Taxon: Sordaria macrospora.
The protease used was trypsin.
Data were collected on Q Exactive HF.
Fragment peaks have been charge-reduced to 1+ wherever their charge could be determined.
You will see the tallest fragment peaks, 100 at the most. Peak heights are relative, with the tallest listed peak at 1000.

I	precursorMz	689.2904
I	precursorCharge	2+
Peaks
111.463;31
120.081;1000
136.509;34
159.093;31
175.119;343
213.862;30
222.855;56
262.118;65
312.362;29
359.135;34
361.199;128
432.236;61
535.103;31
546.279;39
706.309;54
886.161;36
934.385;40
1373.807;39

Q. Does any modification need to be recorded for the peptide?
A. Yes, this peptide carries cyclisation to pyroglutamate on the N-terminus and carbamidomethylation on C7.

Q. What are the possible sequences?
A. [Gln->pyro-Glu]-QAFNNNC[Carbamidomethyl]NAWR
Confidence: firm

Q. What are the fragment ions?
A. 120.081: F immonium, 159.093: W immonium, 175.119: y1, 262.118: int FN, 361.199: y2, 432.236: y3, 546.279: y4, 706.309: y5

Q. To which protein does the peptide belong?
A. laccase (SMACR_06098, A0A8S8ZT16), residues 579 to 589.

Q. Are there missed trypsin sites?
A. Zero.

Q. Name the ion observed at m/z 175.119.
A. Peak at m/z 175.119, assigned y1: the last residue (R), charge 1+.

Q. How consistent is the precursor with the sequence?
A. A theoretical m/z of 689.2913 puts the error at -1.3 ppm.